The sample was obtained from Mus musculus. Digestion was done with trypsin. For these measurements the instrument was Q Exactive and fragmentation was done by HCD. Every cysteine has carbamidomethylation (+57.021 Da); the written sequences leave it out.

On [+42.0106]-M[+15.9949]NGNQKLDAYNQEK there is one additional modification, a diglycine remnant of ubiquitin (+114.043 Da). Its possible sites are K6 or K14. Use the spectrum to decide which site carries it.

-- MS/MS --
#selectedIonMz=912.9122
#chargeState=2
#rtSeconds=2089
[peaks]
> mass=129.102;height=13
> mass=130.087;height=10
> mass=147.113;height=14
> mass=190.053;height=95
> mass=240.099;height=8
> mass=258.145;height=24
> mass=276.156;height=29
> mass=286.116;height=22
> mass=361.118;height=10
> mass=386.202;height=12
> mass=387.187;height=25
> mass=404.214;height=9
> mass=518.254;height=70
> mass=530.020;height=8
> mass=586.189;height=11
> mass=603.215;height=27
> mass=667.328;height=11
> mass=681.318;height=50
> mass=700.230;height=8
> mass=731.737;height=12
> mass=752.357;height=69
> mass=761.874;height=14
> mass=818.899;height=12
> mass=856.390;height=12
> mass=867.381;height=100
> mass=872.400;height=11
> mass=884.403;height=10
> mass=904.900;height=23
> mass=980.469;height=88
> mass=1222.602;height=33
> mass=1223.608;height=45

K6 carries the modification: [+42.0106]-M[+15.9949]NGNQK[+114.0429]LDAYNQEK. Compatible with y5 at 681.318, y7 at 867.381 and y8 at 980.469: K6. Not compatible: K14.

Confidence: 99%
Annotation: 147.113 = y1 | 276.156 = y2 | 404.214 = y3 | 518.254 = y4 | 681.318 = y5 | 752.357 = y6 | 867.381 = y7 | 980.469 = y8 | 1222.602 = y9 | 190.053 = b1 | 361.118 = b3 | 603.215 = b5 | 129.102 = y1-H2O | 130.087 = y1-NH3 | 258.145 = y2-H2O | 386.202 = y3-H2O | 387.187 = y3-NH3 | 667.328 = y10-NH3²⁺ | 240.099 = b2-CH4SO | 586.189 = b5-NH3 | 286.116 = internal-NGN | 1223.608 = y9 M+1